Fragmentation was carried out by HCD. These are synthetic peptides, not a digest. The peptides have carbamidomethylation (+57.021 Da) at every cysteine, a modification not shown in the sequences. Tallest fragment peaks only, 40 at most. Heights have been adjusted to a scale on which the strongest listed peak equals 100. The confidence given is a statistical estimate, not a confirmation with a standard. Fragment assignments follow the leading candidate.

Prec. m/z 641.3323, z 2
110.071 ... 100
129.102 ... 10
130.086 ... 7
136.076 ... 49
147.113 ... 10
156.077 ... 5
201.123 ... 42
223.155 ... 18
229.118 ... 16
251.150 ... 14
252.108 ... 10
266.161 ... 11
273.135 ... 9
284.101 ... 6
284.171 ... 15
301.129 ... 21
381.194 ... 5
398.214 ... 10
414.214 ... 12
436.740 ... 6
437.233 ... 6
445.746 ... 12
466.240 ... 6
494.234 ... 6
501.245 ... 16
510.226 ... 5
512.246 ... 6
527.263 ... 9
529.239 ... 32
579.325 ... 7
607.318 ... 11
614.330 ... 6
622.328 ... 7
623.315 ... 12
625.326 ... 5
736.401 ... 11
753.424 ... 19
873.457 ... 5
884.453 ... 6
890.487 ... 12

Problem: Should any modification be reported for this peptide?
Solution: No modifications to list.

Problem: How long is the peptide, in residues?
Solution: 10 residues in total.

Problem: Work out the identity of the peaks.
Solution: y1 147.113, y2 284.171, y3 398.214, y4 527.263, y6 753.424, y7 890.487, y7 2+ 445.746, b2 229.118, b4 529.239, b7 884.453, y1-H2O 129.102, y1-NH3 130.086, y2-H2O 266.161, y4-NH3 510.226, y5-H2O 622.328, y5-NH3 623.315, y6-NH3 736.401, y7-NH3 873.457, y7-H2O 2+ 436.740, y7-NH3 2+ 437.233, a2 201.123, a4 501.245, internal HI-CO 223.155, internal HI 251.150, internal NH 252.108, internal YH-CO 273.135, internal YH 301.129, internal LYH 414.214, internal LENH 494.234, Imm-H 110.071, Imm-Y 136.076

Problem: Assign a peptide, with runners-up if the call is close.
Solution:
1) DLYHILENHK (99%)

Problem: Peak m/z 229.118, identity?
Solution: Assignment for m/z 229.118: b2, i.e. the first 2 residues (DL), charge 1+.

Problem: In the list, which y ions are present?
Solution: y1, y2, y3, y4, y6 and y7.

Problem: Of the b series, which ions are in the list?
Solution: b2, b4 and b7.